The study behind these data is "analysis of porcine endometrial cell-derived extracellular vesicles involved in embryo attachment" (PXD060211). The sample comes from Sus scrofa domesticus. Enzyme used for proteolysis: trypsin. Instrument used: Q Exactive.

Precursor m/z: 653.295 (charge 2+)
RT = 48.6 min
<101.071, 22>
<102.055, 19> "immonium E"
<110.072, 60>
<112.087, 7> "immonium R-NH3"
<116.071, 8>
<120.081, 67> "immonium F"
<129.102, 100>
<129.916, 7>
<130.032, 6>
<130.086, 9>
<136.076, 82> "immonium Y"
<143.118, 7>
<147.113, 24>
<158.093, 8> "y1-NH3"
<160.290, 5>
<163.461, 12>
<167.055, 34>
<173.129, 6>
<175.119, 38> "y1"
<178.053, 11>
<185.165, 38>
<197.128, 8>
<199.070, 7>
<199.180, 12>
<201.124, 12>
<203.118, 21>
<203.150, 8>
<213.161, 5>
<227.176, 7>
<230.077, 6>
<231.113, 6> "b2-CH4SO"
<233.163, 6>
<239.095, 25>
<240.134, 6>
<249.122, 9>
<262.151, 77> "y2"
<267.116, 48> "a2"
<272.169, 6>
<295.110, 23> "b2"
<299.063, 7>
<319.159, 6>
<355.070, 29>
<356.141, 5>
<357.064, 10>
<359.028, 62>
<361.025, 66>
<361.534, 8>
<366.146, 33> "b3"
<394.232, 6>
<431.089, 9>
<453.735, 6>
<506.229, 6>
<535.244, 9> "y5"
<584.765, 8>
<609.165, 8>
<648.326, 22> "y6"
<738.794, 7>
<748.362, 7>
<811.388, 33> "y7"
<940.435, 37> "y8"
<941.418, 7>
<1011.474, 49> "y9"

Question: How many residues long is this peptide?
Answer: Peptide length = 11 residues.

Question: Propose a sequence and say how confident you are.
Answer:
#1 M[Oxidation]FAEYLASDSR (confidence 99%)

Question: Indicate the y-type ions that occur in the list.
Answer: y1, y2, y5, y6, y7, y8 and y9.

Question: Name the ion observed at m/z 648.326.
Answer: m/z 648.326 is due to y6, that is, the last 6 residues (LASDSR), charge 1+.